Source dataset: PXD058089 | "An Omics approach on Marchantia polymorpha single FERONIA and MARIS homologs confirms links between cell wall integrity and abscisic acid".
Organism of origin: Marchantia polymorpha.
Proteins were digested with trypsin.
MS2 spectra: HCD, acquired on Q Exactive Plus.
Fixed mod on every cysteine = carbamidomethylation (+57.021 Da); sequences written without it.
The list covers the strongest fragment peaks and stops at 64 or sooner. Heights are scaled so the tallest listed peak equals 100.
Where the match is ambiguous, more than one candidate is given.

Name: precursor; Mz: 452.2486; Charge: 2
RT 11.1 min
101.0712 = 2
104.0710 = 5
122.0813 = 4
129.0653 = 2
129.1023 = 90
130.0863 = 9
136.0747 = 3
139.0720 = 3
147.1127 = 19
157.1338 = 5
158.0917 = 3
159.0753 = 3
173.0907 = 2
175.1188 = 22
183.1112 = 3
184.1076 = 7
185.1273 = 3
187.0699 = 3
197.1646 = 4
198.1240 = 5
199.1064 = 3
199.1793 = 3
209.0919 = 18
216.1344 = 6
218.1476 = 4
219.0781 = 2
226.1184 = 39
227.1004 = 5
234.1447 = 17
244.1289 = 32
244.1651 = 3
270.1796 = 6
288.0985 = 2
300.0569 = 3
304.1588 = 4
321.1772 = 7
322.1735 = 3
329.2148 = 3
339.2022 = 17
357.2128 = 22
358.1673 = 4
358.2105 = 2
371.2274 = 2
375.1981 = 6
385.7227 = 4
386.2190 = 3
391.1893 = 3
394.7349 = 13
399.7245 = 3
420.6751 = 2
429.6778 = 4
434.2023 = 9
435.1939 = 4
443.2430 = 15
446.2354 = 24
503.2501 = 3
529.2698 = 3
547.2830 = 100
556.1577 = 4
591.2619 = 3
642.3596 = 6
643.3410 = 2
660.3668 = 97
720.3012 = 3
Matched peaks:
175.1188  y1
304.1588  y2
375.1981  y3
446.2354  y4
547.2830  y5
660.3668  y6
394.7349  y7^2+
244.1289  b2
357.2128  b3
158.0917  y1-NH3
529.2698  y5-H2O
642.3596  y6-H2O
643.3410  y6-NH3
322.1735  y6-NH3^2+
386.2190  y7-NH3^2+
226.1184  b2-H2O
227.1004  b2-NH3
339.2022  b3-H2O
216.1344  a2
329.2148  a3
443.2430  p-H2O^2+
173.0907  TA internal
Possible sequences:
1. DKLTAAER [confident, 99%]
Modifications: none
Elemental formula: C37H66N12O14
Precursor mass error: +0.6 ppm
Intensity explained: 60%
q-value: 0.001